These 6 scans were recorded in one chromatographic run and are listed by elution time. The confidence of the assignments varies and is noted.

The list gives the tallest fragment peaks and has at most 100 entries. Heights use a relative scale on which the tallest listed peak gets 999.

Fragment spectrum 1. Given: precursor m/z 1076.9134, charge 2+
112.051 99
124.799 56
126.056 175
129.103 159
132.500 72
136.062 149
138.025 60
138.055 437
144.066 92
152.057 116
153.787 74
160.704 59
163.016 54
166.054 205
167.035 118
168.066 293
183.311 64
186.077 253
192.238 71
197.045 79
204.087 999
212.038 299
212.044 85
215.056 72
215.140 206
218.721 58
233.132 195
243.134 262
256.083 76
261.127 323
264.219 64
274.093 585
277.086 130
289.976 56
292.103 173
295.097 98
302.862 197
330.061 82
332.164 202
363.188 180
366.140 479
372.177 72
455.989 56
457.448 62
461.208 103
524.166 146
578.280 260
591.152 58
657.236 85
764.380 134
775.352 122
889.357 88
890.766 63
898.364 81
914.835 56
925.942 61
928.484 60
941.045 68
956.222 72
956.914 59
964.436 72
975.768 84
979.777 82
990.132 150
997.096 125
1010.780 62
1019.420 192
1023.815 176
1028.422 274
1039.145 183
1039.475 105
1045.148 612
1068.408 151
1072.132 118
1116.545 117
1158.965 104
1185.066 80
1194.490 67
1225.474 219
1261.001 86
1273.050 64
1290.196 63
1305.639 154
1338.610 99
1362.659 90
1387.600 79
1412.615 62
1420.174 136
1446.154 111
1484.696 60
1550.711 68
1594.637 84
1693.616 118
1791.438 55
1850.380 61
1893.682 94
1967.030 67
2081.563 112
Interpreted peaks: 363.19 = y(3) +TDK; 578.28 = y(5) +SQ; 764.38 = y(7) +SV; 261.13 = b(2) +M[Oxidation]L; 332.16 = b(3) +A; 461.21 = b(4) +E; 129.10 = y(1)-H2O; 1594.64 = y(15)-H3PO4; 233.13 = a(2)
Likeliest peptide: M[Oxidation]LAESDES[Phospho]GDEESVSQTDK [0.75]; M[Oxidation]LAES[Phospho]DESGDEESVSQTDK [0.10]
Protein match: Oxysterol-binding protein 1 (OSBP, P22059) | Residues: 186-204

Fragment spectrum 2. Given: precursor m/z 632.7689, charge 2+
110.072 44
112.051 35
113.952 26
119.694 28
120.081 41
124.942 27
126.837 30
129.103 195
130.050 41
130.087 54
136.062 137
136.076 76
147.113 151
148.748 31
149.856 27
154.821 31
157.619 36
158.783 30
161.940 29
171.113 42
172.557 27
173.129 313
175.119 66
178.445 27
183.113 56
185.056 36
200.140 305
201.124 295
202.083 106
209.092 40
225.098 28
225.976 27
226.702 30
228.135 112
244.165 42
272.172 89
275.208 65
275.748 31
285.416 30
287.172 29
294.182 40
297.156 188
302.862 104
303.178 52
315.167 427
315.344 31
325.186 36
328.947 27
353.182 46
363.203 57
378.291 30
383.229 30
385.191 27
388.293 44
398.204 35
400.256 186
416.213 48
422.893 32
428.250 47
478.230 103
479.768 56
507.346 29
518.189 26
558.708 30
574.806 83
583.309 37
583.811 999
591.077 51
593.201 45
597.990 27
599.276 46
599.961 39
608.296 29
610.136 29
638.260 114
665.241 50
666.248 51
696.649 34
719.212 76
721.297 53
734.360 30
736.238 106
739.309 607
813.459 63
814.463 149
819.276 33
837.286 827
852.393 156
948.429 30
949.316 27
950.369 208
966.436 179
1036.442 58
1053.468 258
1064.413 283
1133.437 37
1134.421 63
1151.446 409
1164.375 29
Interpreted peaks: 147.11 = y(1) +K; 294.18 = y(2) +F; 736.24 = y(5) +C[Carbamidomethyl]DS[Phospho]; 837.29 = y(6) +T; 950.37 = y(7) +I; 1064.41 = y(8) +N; 1151.45 = y(9) +S; 201.12 = b(2) +IS; 315.17 = b(3) +N; 428.25 = b(4) +I; 129.10 = y(1)-H2O; 130.09 = y(1)-NH3; 363.20 = y(3)-H3PO4; 478.23 = y(4)-H3PO4; 638.26 = y(5)-H3PO4; 719.21 = y(5)-NH3; 739.31 = y(6)-H3PO4; 819.28 = y(6)-H2O; 852.39 = y(7)-H3PO4; 966.44 = y(8)-H3PO4; 1053.47 = y(9)-H3PO4; 1133.44 = y(9)-H2O; 1134.42 = y(9)-NH3; 183.11 = b(2)-H2O; 297.16 = b(3)-H2O; 173.13 = a(2); 287.17 = a(3); 400.26 = a(4); 200.14 = int(NI-CO); 202.08 = int(SN); 228.14 = int(NI); 416.21 = int(SNIT); 120.08 = immonium F
Likeliest peptide: ISNITC[Carbamidomethyl]DS[Phospho]FK [0.99]
Intensity explained: 62% | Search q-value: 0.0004 | Protein match: Phytanoyl-CoA hydroxylase-interacting protein-like (PHYHIPL, Q96FC7) | Residues: 58-67 | Stretches of unproven order: C6-S8

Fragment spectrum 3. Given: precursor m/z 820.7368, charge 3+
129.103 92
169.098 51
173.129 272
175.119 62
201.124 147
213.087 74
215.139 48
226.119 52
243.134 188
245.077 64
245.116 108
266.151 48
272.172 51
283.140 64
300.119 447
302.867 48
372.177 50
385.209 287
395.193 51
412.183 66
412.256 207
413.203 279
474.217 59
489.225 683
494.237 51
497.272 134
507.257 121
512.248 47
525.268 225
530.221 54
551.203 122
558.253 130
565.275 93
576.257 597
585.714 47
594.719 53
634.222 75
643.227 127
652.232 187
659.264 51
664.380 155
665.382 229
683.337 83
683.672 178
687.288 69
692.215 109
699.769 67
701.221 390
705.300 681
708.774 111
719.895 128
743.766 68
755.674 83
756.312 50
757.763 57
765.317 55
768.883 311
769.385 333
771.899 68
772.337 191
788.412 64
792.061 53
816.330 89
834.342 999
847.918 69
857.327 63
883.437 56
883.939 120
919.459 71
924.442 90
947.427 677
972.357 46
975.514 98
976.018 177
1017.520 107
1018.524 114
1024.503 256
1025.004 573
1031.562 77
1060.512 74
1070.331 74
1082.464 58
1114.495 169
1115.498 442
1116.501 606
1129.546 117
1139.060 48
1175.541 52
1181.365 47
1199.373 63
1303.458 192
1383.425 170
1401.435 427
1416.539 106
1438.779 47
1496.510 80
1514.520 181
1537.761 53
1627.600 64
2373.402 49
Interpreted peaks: 412.26 = y(4); 1129.55 = y(10); 565.28 = y(10)(2+); 768.88 = y(15)(2+); 847.92 = y(17)(2+) +SA; 883.44 = y(18)(2+) +A; 1024.50 = y(21)(2+) +PNA; 300.12 = b(3) +SPD; 413.20 = b(4) +L; 924.44 = b(10); 129.10 = y(1)-H2O; 201.12 = y(2)-NH3; 1031.56 = y(10)-H3PO4; 1438.78 = y(15)-H3PO4; 719.90 = y(15)-H3PO4(2+); 975.51 = y(21)-H3PO4(2+); 395.19 = b(4)-H2O; 385.21 = a(4); 769.39 = y(15)(2+) iso1; 976.02 = y(21)-H3PO4(2+) iso1; 1025.00 = y(21)(2+) iso1
Likeliest peptide: SPDLPNAASAPPAAAPEAPRS[Phospho]PPAK [0.90]
Intensity explained: 25% | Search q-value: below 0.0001 | Protein match: Protein phosphatase 1J (PPM1J, Q5JR12) | Residues: 25-49 | Stretches of unproven order: S1-D3, P5-A7, S9-A10, P11-A15, P16-S21, P22-K25

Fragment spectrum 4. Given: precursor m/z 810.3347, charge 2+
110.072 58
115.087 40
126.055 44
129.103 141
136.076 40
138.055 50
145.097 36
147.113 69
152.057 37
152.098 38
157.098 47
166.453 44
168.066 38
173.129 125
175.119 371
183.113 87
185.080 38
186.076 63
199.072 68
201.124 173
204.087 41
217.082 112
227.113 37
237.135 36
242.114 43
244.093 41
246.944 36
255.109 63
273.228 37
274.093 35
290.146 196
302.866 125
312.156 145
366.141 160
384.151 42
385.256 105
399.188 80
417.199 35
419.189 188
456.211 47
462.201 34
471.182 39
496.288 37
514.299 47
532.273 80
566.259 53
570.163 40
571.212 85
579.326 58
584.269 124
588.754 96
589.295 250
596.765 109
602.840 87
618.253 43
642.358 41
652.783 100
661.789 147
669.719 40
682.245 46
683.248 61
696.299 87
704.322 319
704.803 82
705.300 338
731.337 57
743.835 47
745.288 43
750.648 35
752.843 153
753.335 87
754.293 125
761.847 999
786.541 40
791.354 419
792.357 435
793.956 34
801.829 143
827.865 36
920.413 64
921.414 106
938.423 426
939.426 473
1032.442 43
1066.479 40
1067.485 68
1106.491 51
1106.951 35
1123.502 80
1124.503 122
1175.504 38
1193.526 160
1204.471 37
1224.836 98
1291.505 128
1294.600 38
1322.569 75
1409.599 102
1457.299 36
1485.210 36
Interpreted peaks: 175.12 = y(1) +R; 290.15 = y(2) +D; 419.19 = y(3) +E; 532.27 = y(4) +L; 589.30 = y(5) +G; 704.32 = y(6) +D; 791.35 = y(7) +S; 938.42 = y(8) +F; 1066.48 = y(9) +Q; 1123.50 = y(10) +G; 201.12 = b(2) +IS; 682.25 = b(6); 920.41 = y(8)-H2O; 596.77 = y(11)-H3PO4(2+); 704.80 = y(13)-H3PO4(2+); 183.11 = b(2)-H2O; 312.16 = b(3)-H2O; 399.19 = b(4)-H3PO4; 456.21 = b(5)-H3PO4; 584.27 = b(6)-H3PO4; 731.34 = b(7)-H3PO4; 173.13 = a(2); 939.43 = y(8) iso1
Likeliest peptide: ISES[Phospho]GQFSDGLEDR [0.98]
Intensity explained: 38% | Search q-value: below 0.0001 | Protein match: Transmembrane protein 163 (TMEM163, Q8TC26) | Residues: 54-67 | Stretches of unproven order: I1-S2, E3-S4

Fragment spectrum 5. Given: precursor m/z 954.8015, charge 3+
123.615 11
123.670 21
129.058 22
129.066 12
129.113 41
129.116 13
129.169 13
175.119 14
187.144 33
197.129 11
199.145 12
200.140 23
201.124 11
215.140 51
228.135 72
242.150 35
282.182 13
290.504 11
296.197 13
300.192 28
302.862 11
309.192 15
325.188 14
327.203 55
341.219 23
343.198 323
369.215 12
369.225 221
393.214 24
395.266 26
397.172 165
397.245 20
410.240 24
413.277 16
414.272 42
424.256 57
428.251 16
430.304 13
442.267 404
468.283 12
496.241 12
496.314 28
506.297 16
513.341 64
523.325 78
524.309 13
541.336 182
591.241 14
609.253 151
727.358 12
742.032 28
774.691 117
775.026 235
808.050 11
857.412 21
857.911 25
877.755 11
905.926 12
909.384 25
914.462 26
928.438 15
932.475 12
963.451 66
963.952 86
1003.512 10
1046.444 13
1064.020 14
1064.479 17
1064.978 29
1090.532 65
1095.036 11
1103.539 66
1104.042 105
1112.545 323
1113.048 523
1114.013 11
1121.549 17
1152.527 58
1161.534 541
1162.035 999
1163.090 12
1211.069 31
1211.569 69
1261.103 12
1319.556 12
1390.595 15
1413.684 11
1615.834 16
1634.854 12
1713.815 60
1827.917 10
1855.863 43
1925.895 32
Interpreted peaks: 175.12 = y(1) +R; 369.23 = y(3) +PP; 909.38 = y(9); 1046.44 = y(10) +H; 1319.56 = y(12) +SW; 1390.60 = y(13) +A; 1713.82 = y(16) +PLL; 857.41 = y(16)(2+); 1925.90 = y(18) +PD; 963.45 = y(18)(2+); 1064.48 = y(20)(2+) +SD; 1161.53 = y(22)(2+) +PP; 1211.07 = y(23)(2+) +V; 215.14 = b(2) +TL; 343.20 = b(3) +Q; 442.27 = b(4) +V; 541.34 = b(5) +V; 1615.83 = y(16)-H3PO4; 905.93 = y(17)-H2O(2+); 1827.92 = y(18)-H3PO4; 914.46 = y(18)-H3PO4(2+); 1064.02 = y(21)-H3PO4(2+); 1112.55 = y(22)-H3PO4(2+); 1152.53 = y(22)-H2O(2+); 197.13 = b(2)-H2O; 325.19 = b(3)-H2O; 424.26 = b(4)-H2O; 523.33 = b(5)-H2O; 524.31 = b(5)-NH3; 187.14 = a(2); 414.27 = a(4); 513.34 = a(5); 199.15 = int(VV); 200.14 = int(QV-CO); 228.14 = int(QV); 242.15 = int(LQ); 296.20 = int(VVP); 327.20 = int(QVV); 341.22 = int(LQV); 395.27 = int(PLLA); 397.17 = int(PPSD); 609.25 = int(PPSDPD); 129.11 = immonium R; 857.91 = y(16)(2+) iso1; 963.95 = y(18)(2+) iso1; 1064.98 = y(20)(2+) iso1; 1113.05 = y(22)-H3PO4(2+) iso1; 1162.04 = y(22)(2+) iso1; 1211.57 = y(23)(2+) iso1
Likeliest peptide: TLQVVPPSDPDPLLASWHGGTGTS[Phospho]PPR [0.80]; TLQVVPPSDPDPLLASWHGGTGT[Phospho]SPPR [0.10]; TLQVVPPSDPDPLLASWHGGT[Phospho]GTSPPR [0.05]
Protein match: Apical junction component 1 homolog (AJM1, C9J069) | Residues: 411-437

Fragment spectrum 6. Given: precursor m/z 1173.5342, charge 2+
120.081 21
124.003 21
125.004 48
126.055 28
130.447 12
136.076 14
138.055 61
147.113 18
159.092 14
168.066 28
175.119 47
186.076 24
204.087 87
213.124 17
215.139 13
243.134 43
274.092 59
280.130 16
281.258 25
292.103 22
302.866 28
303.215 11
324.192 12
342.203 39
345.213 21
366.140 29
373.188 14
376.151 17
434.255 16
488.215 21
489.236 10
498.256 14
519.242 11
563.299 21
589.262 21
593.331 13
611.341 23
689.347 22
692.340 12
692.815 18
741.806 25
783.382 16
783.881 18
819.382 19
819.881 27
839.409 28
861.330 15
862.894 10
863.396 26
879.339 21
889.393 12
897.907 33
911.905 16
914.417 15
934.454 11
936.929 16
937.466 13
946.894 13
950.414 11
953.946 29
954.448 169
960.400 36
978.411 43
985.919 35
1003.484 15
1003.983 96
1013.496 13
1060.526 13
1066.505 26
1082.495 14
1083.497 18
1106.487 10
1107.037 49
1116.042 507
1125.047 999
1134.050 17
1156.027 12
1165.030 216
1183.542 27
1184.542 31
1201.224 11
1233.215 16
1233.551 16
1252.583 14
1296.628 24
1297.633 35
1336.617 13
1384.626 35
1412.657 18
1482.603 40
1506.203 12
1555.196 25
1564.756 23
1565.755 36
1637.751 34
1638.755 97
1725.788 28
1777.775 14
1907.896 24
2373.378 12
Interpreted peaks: 175.12 = y(1) +R; 303.22 = y(2) +K; 434.26 = y(3) +M; 563.30 = y(4) +E; 692.34 = y(5) +E; 839.41 = y(6) +F; 1082.50 = y(8) +QD; 1183.54 = y(9) +T; 1296.63 = y(10) +L; 1637.75 = y(13) +PED; 819.38 = y(13)(2+); 862.89 = y(14)(2+) +S; 243.13 = b(2) +EL; 342.20 = b(3) +V; 953.95 = y(16)-H3PO4(2+); 1003.48 = y(17)-H3PO4(2+); 324.19 = b(3)-H2O; 611.34 = b(6)-H3PO4; 215.14 = a(2); 1165.03 = prec-NH3(2+); 120.08 = immonium F; 819.88 = y(13)(2+) iso1; 1083.50 = y(8) iso1; 1184.54 = y(9) iso1; 1297.63 = y(10) iso1
Likeliest peptide: ELVLS[Phospho]SPEDLTQDFEEMKR [0.90]; ELVLSS[Phospho]PEDLTQDFEEMKR [0.10]
Intensity explained: 19% | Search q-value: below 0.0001 | Protein match: Microtubule-associated protein 1A (MAP1A, P78559) | Residues: 522-540 | Stretches of unproven order: E1-L2, L4-S5, P7-D9, Q12-D13

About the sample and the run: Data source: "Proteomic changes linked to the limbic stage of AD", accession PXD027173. This sample is of Homo sapiens origin. Sample conditions: material: brain tissue, entorhinal cortex; clinical group: Alzheimer's disease (Braak stage III-IV); extract: Fe(III)-IMAC phosphopeptide enrichment. The proteins underwent trypsin digestion. Run on Q Exactive HF, fragmented with HCD.